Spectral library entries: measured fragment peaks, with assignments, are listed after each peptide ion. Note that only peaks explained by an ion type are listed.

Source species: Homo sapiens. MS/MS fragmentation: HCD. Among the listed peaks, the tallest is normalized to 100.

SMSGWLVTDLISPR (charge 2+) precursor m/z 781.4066
mz=104.053 int=7 "immonium M"; mz=159.092 int=40 "immonium W"; mz=173.128 int=6 "int VT-CO"; mz=175.119 int=13 "y1"; mz=183.113 int=3 "int VT-H2O"; mz=191.085 int=27 "a2";
mz=201.124 int=11 "int VT"; mz=219.080 int=25 "b2"; mz=229.118 int=7 "int DL"; mz=244.108 int=9 "int GW"; mz=272.172 int=20 "y2"; mz=306.112 int=6 "b3";
mz=331.140 int=25 "int SGW"; mz=342.177 int=9 "y3-NH3"; mz=345.123 int=11 "b4-H2O"; mz=357.193 int=6 "int GWL"; mz=359.204 int=43 "y3"; mz=363.133 int=7 "b4";
mz=444.224 int=13 "int SGWL"; mz=455.262 int=11 "y4-NH3"; mz=472.287 int=12 "y4"; mz=521.217 int=20 "a5"; mz=531.203 int=14 "b5-H2O"; mz=549.212 int=14 "b5";
mz=568.346 int=6 "y5-NH3"; mz=585.372 int=30 "y5"; mz=634.300 int=3 "a6"; mz=644.286 int=10 "b6-H2O"; mz=662.298 int=9 "b6"; mz=700.397 int=20 "y6";
mz=801.447 int=84 "y7"; mz=900.515 int=100 "y8"; mz=1013.598 int=98 "y9"; mz=1199.683 int=12 "y10"; mz=1256.707 int=16 "y11"; mz=1343.734 int=15 "y12"
ID confidence: almost certain

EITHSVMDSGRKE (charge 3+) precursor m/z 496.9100
mz=110.072 int=19 "immonium H"; mz=159.113 int=9 "int SV-CO"; mz=187.109 int=5 "int SV"; mz=211.120 int=3 "int TH-CO"; mz=215.140 int=65 "a2"; mz=225.099 int=7 "int HS";
mz=225.125 int=7 "b2-H2O"; mz=239.115 int=31 "int TH"; mz=243.135 int=9 "b2"; mz=245.144 int=2 "y4^2+"; mz=247.076 int=9 "int MD"; mz=279.654 int=3 "y5-H2O^2+";
mz=288.660 int=70 "y5^2+"; mz=325.170 int=3 "b6-H2O^2+"; mz=326.173 int=6 "b3-H2O"; mz=346.173 int=11 "y6^2+"; mz=382.519 int=9 "y10^3+"; mz=411.694 int=15 "y7^2+";
mz=416.201 int=22 "y11^3+"; mz=463.232 int=22 "b4-H2O"; mz=471.272 int=3 "y4-H2O"; mz=472.256 int=5 "y4-NH3"; mz=481.244 int=5 "b4"; mz=489.279 int=31 "y4";
mz=490.907 int=100 "prec-H2O^3+"; mz=504.746 int=21 "y9^2+"; mz=550.265 int=35 "b5-H2O"; mz=558.302 int=6 "y5-H2O"; mz=559.291 int=6 "y5-NH3"; mz=564.269 int=15 "y10-H2O^2+";
mz=568.274 int=9 "b5"; mz=573.275 int=33 "y10^2+"; mz=576.313 int=78 "y5"; mz=607.286 int=2 "b11^2+"; mz=614.793 int=16 "y11-H2O^2+"; mz=623.799 int=59 "y11^2+";
mz=649.334 int=57 "b6-H2O"; mz=667.345 int=8 "b6"; mz=673.331 int=14 "y6-H2O"; mz=691.340 int=96 "y6"; mz=804.372 int=5 "y7-H2O"; mz=805.359 int=3 "y7-NH3";
mz=822.381 int=40 "y7"; mz=895.403 int=19 "b8-H2O"; mz=913.416 int=6 "b8"; mz=921.455 int=13 "y8"; mz=990.471 int=4 "y9-H2O"; mz=1008.483 int=29 "y9"
ID confidence: almost certain